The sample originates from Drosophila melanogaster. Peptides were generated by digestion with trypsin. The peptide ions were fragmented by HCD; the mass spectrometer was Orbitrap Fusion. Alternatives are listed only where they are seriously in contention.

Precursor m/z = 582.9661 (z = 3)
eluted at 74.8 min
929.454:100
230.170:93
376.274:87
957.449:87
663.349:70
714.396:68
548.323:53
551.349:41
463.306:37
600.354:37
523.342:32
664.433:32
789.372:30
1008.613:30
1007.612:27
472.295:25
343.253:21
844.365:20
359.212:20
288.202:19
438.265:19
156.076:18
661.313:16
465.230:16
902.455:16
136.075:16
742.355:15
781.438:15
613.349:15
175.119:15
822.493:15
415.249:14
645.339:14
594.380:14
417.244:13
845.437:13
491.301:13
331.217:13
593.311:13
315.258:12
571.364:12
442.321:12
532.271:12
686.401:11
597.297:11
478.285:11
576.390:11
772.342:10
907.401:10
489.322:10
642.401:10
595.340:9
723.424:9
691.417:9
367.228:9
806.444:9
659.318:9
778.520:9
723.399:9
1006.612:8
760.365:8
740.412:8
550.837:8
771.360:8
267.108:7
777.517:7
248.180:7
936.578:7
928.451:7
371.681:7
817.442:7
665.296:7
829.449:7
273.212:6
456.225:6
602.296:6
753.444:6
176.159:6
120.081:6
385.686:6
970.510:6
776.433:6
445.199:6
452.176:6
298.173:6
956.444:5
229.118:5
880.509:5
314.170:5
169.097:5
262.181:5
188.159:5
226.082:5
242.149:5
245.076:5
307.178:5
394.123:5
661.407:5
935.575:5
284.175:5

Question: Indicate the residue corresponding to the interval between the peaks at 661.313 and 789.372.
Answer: The step is 128.059; glutamine (Q) has residue mass 128.059 and matches it.

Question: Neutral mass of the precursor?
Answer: From (m/z − 1.00728) × 3 we get 1745.876 Da.

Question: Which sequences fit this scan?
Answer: {"(tmt)-ELQNMLQEDELR": "99%"}

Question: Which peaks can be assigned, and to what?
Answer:
175.119: y1
230.170: cleaved tag
288.202: y2
331.217: a1
359.212: b1
417.244: y3
472.295: b2
532.271: y4
600.354: b3
661.313: y5
686.401: a4
714.396: b4
771.360: y6-H2O
772.342: y6-NH3
789.372: y6
817.442: a5
845.437: b5
902.455: y7
Likely co-fragmented peptide: (tmt)-HALIIYDDLSK(tmt), charge 3, m/z 582.68; its peaks: y1 376.274, b2 438.265, y2 463.306, b3 551.349, y3 576.390, b4 664.433, y4 691.417, b5 777.517, y5 806.444